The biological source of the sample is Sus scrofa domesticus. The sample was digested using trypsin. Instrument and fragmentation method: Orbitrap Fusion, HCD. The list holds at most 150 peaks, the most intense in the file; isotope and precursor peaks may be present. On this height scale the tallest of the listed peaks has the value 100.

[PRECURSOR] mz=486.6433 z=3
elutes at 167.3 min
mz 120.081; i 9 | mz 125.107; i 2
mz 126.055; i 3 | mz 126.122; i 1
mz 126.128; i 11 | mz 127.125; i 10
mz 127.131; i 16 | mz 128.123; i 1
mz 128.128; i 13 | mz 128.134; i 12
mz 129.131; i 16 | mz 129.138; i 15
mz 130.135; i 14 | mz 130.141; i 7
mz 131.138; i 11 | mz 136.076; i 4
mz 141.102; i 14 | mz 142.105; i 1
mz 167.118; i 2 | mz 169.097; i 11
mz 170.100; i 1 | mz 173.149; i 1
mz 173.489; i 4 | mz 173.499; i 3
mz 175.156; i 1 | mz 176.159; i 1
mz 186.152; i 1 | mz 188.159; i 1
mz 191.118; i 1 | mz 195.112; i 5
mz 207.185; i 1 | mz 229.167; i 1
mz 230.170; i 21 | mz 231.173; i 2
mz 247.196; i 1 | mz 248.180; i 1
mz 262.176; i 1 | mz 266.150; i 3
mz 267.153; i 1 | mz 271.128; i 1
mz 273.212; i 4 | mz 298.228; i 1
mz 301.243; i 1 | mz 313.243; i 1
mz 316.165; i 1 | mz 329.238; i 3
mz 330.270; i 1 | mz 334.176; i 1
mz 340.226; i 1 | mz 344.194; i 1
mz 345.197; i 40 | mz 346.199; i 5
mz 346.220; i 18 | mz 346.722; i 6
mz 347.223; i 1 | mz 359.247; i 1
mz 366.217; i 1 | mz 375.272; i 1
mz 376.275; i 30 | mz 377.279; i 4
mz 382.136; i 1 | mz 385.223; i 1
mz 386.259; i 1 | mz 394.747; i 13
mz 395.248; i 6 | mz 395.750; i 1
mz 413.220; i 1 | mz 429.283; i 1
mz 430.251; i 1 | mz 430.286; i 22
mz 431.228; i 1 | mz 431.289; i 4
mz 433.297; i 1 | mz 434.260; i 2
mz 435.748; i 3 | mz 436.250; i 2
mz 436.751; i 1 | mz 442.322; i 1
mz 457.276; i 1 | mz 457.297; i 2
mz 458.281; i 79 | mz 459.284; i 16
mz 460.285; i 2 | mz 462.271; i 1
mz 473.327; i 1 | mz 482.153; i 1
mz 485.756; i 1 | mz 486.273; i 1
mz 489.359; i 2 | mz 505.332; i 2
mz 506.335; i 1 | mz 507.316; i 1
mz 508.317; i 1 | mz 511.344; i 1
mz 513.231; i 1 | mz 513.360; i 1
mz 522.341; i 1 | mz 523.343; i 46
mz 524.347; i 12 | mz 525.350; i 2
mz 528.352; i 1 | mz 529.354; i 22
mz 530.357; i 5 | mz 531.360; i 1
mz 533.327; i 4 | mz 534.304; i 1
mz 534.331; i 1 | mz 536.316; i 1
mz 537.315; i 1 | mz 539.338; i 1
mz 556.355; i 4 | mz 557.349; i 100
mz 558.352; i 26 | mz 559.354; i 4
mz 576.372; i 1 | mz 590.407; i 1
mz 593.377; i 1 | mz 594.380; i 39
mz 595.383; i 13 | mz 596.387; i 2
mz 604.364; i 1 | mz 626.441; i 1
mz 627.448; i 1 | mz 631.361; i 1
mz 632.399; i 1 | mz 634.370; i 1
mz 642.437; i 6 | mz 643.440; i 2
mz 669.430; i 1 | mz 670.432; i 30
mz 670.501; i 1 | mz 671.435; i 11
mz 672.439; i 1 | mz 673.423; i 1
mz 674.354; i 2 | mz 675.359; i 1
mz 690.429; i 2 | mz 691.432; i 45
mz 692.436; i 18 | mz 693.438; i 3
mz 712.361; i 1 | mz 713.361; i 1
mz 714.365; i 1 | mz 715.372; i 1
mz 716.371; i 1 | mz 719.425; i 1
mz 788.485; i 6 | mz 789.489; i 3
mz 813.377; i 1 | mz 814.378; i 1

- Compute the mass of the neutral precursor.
  Take the m/z, subtract 1.00728, multiply what remains by 3, and you get 1456.908 Da.

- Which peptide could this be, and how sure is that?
  [TMT6plex]-DLVIPPAFK[TMT6plex] - firm, 99%

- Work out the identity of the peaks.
  - y_1 +K[TMT6plex], 376.275
- y_2 +F, 523.343
- y_2²⁺, 262.176
- y_3 +A, 594.380
- y_4 +P, 691.432
- y_4²⁺, 346.220
- y_5 +P, 788.485
- y_5²⁺, 394.747
- b_1 +[TMT6plex]-D, 345.197
- b_2 +L, 458.281
- b_3 +V, 557.349
- b_4 +I, 670.432
- y_1-NH3, 359.247
- y_2-H2O, 505.332
- y_3-H2O, 576.372
- y_4-H2O, 673.423
- b_3-H2O, 539.338
- a_2, 430.286
- a_3, 529.354
- a_4, 642.437
- int. PA-CO, 141.102
- int. PP-CO, 167.118
- int. PA, 169.097
- int. PP, 195.112
- int. PPA, 266.150
- int. PAF, 316.165
- int. PPAF, 413.220
- imm. F, 120.081
- tag ion, 230.170
- tag reporter, 126.122
- tag reporter, 126.128
- tag reporter, 127.125
- tag reporter, 127.131
- tag reporter, 128.123
- tag reporter, 128.128
- tag reporter, 128.134
- tag reporter, 129.131
- tag reporter, 129.138
- tag reporter, 130.135
- tag reporter, 130.141
- tag reporter, 131.138
- int. PA-CO M+1, 142.105
- int. PA M+1, 170.100
- tag ion M+1, 231.173
- int. PPA M+1, 267.153
- b_1 M+1, 346.199
- y_4²⁺ M+1, 346.722
- y_4²⁺ M+2, 347.223
- y_1 M+1, 377.279
- y_5²⁺ M+1, 395.248
- y_5²⁺ M+2, 395.750
- a_2 M+1, 431.289
- b_2 M+1, 459.284
- b_2 M+2, 460.285
- y_2-H2O M+1, 506.335
- y_2 M+1, 524.347
- y_2 M+2, 525.350
- a_3 M+1, 530.357
- a_3 M+2, 531.360
- b_3 M+1, 558.352
- b_3 M+2, 559.354
- y_3 M+1, 595.383
- y_3 M+2, 596.387
- a_4 M+1, 643.440
- b_4 M+1, 671.435
- b_4 M+2, 672.439
- y_4 M+1, 692.436
- y_4 M+2, 693.438
- y_5 M+1, 789.489